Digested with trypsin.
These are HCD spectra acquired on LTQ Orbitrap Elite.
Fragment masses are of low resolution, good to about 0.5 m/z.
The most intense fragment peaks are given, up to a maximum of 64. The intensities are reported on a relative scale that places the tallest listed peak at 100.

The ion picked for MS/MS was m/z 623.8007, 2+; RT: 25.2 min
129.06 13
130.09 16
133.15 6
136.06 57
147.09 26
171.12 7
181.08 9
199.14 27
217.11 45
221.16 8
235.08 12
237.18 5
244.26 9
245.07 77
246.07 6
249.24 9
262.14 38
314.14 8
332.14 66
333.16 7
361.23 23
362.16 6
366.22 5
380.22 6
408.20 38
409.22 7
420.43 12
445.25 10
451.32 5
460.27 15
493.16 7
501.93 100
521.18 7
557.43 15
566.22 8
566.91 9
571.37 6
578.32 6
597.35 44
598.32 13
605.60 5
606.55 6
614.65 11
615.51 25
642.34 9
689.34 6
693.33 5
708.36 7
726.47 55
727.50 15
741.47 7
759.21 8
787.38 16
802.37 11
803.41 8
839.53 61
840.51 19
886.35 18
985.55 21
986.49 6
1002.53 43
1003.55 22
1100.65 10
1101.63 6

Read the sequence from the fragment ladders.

Taking the precursor at m/z 623.8007 with its charge of 2+, we get a neutral mass of 1245.587 Da.

y ions in order from the C-terminus, measured from water plus a proton (19.018):
y1 147.09: +128.07 = K/Q
y2 262.14: +115.05 = D
y3 361.23: +99.09 = V
y4 460.27: +99.04 = V
y5 597.35: +137.08 = H
y6 726.47: +129.12 = E
y7 839.53: +113.06 = L/I
y8 1002.53: +163.00 = Y
What is left from the last y ion to MH+: 244.06 = a gap (could be D + E, or F + P, or L/I + M, or M(+15.99) + P, in either order)

With a proton (1.007) as the starting point, the b ladder from the N-terminus reads:
b2 245.07: +244.06 = a gap (could be D + E, or F + P, or L/I + M, or M(+15.99) + P, in either order)
b3 408.20: +163.13 = Y
b4 521.18: +112.98 = L/I
b6 787.38: +266.20 = a gap (could be C + Y, or E + H, in either order)
b7 886.35: +98.97 = V
b9 1100.65: +214.30 = a gap (could be D + V, or L/I + T, in either order)
Gap from the last b ion to MH+ - H2O: 127.93 = K/Q

Result: [gap 244.06]YLEHVVD(K/Q), incomplete where a mass is shown. Leu and Ile weigh the same, so both are written L.

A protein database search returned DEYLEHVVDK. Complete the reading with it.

244.06: DE, 244.070 by calculation
Whole peptide: calculated 1245.588 Da, measured 1245.587.

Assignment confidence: very high, 99%
Assigned peaks:
501.93 y8(2+)
245.07 b2
839.53 y7
136.06 immonium Y
726.47 y6
217.11 a2
597.35 y5
1002.53 y8
408.20 b3
262.14 y2
147.09 y1
361.23 y3
1003.55 y8 M+1
985.55 b8 or y8-NH3
840.51 y7 M+1
886.35 b7
787.38 b6
130.09 y1-NH3
557.43 y9-H2O(2+)
460.27 y4
727.50 y6 M+1
598.32 y5 M+1
129.06 y1-H2O
420.43 y7(2+)
614.65 p-H2O(2+)
1100.65 b9
566.22 y9(2+)
708.36 y6-H2O
409.22 b3 M+1
521.18 b4
362.16 y3 M+1
1101.63 b9 M+1
380.22 a3